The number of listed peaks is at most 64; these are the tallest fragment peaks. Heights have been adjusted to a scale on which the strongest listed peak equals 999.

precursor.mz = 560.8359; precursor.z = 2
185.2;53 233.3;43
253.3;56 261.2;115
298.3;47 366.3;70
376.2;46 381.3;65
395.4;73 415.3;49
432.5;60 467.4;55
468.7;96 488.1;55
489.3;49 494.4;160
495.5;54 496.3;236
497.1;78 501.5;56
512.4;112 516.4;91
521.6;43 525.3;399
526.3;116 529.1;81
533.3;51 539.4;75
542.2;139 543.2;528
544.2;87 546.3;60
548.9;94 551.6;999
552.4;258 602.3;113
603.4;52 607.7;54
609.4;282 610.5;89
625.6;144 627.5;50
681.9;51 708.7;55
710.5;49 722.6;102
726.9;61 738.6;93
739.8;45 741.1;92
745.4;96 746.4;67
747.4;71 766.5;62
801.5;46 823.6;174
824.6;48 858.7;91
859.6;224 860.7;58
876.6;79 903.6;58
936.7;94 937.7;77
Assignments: 395.4 -> y3 +TM[Oxidation]K | 496.3 -> y4 +T | 609.4 -> y5 +L | 722.6 -> y6 +I | 823.6 -> y7 +T | 936.7 -> y8 +L | 525.3 -> y9 2+ +L | 185.2 -> b2 +AL | 298.3 -> b3 +L | 512.4 -> b5 +TI | 625.6 -> b6 +L | 516.4 -> y9-H2O 2+ | 381.3 -> b4-H2O | 494.4 -> b5-H2O | 708.7 -> b7-H2O | 551.6 -> p-H2O 2+ | 495.5 -> b5-H2O isotope | 497.1 -> y4 isotope | 610.5 -> y5 isotope | 824.6 -> y7 isotope
Candidate sequences:
- ALLTILTTM[Oxidation]K (99%)
Precursor error: -0.1 ppm; Stretches of unproven order: T8-K10

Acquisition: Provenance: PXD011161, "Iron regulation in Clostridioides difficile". Organism of origin: Clostridioides difficile 050-P50-2011. Sample details: material: cells (cytoplasmic proteome); genotype: wild type; treatment: high iron; dose: 15 µM iron; time: exponential growth phase; medium: Clostridium difficile minimal medium (CDMM). The digest was prepared with trypsin. Run on LTQ Orbitrap Elite, fragmented with CID. Fragment masses are of low resolution, good to about 0.5 m/z.